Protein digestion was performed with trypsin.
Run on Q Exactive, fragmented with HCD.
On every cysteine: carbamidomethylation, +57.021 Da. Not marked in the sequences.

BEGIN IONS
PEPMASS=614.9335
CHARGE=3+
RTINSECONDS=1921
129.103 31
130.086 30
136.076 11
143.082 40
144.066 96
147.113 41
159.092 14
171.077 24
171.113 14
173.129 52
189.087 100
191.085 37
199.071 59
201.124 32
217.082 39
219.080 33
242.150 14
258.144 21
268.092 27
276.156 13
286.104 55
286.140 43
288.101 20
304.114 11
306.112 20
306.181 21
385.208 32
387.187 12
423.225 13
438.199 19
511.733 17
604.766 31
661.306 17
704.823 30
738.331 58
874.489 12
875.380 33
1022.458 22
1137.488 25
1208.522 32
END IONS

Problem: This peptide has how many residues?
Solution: Residues: 16.

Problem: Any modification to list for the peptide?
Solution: No, none to report.

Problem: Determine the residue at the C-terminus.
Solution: That is lysine (K).

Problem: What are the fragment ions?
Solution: 147.11: y1+, 276.16: y2+, 423.23: y3+, 738.33: y6+, 438.20: y7++, 1022.46: y8+, 511.73: y8++, 1137.49: y9+, 1208.52: y10+, 604.77: y10++, 661.31: y11++, 704.82: y12++, 217.08: b2+, 304.11: b3+, 129.10: y1-H2O+, 130.09: y1-NH3+, 258.14: y2-H2O+, 199.07: b2-H2O+, 286.10: b3-H2O+, 189.09: a2+, 173.13: internal SL-CO, 191.09: internal SM-CO, 201.12: internal SL, 219.08: internal SM, 288.10: internal SMS-H2O, 306.11: internal SMS, 387.19: internal SLAD

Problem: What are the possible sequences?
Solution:
1) DTSMSLADFHGEEFEK (almost certain)

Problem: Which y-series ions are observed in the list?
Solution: y1, y2, y3, y6, y7, y8, y9, y10, y11 and y12.

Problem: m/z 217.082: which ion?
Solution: Ion: b2+. m/z: 217.082. Corresponds to the first 2 residues (DT), charge 1+.

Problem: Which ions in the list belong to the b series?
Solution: b2 and b3.

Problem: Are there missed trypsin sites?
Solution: Zero.